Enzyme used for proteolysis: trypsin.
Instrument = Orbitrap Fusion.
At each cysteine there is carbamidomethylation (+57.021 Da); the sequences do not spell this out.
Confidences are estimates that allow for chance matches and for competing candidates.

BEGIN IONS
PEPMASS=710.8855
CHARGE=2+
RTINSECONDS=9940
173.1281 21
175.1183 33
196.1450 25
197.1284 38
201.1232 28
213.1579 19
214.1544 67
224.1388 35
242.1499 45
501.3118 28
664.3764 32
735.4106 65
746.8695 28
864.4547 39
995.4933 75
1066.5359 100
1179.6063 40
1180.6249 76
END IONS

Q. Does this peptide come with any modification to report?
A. The answer is no.

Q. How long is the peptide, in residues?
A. Number of residues: 13.

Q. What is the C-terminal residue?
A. Arginine, symbol R.

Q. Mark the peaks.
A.
y1: 175.1183
a2: 214.1544
b2-H2O: 224.1388
b2: 242.1499
y5: 501.3118
y6: 664.3764
y7: 735.4106
y8: 864.4547
y9: 995.4933
y10: 1066.5359
y11: 1179.6063

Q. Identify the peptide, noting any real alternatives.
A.
1) QLLAMEAYAAALR	very high

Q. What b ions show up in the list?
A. b2.

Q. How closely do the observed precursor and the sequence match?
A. m/z calculated: 710.8845. Resulting error: +1.4 ppm.

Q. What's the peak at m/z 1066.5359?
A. The signal at m/z 1066.5359 corresponds to y10, namely the last 10 residues (AMEAYAAALR), charge 1+.

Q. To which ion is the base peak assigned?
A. m/z 1066.5359, ion y10, the last 10 residues (AMEAYAAALR), charge 1+.